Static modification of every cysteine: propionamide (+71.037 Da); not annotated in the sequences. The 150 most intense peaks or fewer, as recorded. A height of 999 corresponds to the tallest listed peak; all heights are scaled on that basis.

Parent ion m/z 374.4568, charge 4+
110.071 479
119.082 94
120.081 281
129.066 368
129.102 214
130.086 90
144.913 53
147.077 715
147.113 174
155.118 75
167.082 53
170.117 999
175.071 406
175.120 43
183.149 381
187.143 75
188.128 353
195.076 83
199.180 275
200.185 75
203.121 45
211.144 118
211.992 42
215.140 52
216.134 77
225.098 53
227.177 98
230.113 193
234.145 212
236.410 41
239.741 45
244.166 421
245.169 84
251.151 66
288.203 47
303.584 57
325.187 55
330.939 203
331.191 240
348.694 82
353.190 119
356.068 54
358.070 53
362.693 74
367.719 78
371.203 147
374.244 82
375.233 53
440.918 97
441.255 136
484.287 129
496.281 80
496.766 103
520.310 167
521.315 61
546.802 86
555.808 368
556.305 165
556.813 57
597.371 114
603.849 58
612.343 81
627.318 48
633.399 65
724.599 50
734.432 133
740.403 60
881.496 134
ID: SSPLTQFHLLHSK (confident, 99%)
Mods: none; Elemental formula: C68H107N19O19; Precursor error: -0.6 ppm; Bonds covered: 10 of 12; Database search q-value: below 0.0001; Organism: Bos taurus; Observed mass: 1493.798 Da; Order not shown by the fragments: T5-Q6
Peaks accounted for: 147.08 a2; 110.07 H immonium; 175.07 b2; 183.15 internal-PL-CO; 555.81 y9²⁺; 120.08 F immonium; 199.18 internal-LL-CO; 331.19 y11⁴⁺+i; 129.10 y1-H2O; 234.15 y2; 330.94 y11⁴⁺; 230.11 internal-TQ; 147.11 y1; 556.31 y9²⁺+i; 371.20 y3; 441.26 y7²⁺; 881.50 y7; 734.43 y6; 484.29 y4; 353.19 y3-H2O; 211.14 internal-PL; 597.37 y5; 496.77 y8-NH3²⁺; 227.18 internal-LL; 440.92 y11³⁺; 130.09 y1-NH3; 546.80 y9-H2O²⁺; 612.34 y10²⁺; 496.28 y8-H2O²⁺; 367.72 y6²⁺; 216.13 y2-H2O; 200.19 internal-LL-CO+i; 187.14 internal-LT-CO; 251.15 internal-HL; 225.10 internal-HS; 215.14 internal-LT

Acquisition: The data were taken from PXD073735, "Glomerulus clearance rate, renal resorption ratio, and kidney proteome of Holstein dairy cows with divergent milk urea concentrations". The sample was sourced from Bos taurus. Experimental condition: strain: German Holstein; material: kidney cortex and medulla; medium: total mixed ration, 15% crude protein. Digestion protease: trypsin. Instrument: Q Exactive HF.